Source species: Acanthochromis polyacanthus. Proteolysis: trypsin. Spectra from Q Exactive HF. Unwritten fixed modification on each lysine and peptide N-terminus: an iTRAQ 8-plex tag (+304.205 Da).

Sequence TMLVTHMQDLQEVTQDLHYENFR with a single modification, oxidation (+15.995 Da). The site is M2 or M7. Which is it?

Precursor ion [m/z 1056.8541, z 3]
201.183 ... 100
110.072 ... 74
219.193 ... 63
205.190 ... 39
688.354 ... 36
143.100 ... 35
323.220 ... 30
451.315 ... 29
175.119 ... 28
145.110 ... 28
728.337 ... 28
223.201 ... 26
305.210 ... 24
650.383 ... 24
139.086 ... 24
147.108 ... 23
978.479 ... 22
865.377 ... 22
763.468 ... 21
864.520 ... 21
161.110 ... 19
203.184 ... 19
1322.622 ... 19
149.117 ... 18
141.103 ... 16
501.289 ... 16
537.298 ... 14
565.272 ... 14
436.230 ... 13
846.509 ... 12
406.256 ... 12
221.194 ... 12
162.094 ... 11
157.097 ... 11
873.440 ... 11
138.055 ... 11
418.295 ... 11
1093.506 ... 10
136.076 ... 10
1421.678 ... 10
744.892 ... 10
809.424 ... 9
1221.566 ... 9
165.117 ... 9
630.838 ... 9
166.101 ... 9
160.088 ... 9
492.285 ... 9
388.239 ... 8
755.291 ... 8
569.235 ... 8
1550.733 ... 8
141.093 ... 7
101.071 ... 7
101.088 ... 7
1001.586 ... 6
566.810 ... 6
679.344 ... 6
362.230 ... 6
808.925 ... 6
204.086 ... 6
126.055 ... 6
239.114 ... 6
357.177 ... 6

Localized to M7: TMLVTHM[Oxidation]QDLQEVTQDLHYENFR. b2 at 537.298 and b3 at 650.383: consistent with M7, not with M2.

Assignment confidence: 0.99
Explained peaks: y1 175.119; y3 436.230; y4 565.272; y5 728.337; y7 978.479; y8 1093.506; y9 1221.566; y10 1322.622; y11 1421.678; y12 1550.733; b1 406.256; b2 537.298; b3 650.383; int QDL 357.177; immonium Q 101.071; immonium H 110.072; immonium Y 136.076; cleaved tag 305.210